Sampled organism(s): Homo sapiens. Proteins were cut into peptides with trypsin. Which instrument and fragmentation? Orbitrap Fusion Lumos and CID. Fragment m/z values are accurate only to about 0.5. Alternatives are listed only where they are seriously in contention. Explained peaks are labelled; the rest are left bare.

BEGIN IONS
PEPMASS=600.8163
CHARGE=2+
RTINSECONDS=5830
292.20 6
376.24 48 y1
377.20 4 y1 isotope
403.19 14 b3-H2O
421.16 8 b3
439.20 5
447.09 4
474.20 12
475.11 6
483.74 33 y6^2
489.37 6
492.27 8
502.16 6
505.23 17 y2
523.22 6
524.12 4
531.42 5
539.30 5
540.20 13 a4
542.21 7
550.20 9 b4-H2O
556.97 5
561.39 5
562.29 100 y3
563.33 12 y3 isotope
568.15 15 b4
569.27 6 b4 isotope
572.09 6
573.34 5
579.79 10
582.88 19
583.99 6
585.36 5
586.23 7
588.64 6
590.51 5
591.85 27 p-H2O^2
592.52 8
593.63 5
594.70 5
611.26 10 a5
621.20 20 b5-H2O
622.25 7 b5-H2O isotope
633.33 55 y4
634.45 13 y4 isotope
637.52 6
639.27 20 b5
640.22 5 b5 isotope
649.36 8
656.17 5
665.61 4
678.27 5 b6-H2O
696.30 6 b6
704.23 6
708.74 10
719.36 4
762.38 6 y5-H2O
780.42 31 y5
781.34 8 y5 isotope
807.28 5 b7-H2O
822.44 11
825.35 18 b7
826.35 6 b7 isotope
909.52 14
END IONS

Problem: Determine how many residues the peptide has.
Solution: Peptide length = 8 residues.

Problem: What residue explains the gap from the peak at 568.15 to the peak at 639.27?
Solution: The step is 71.12; alanine (A) has residue mass 71.04 and matches it.

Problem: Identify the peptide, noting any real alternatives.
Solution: FSWFAGEK[TMT6plex]
Est. probability: 0.99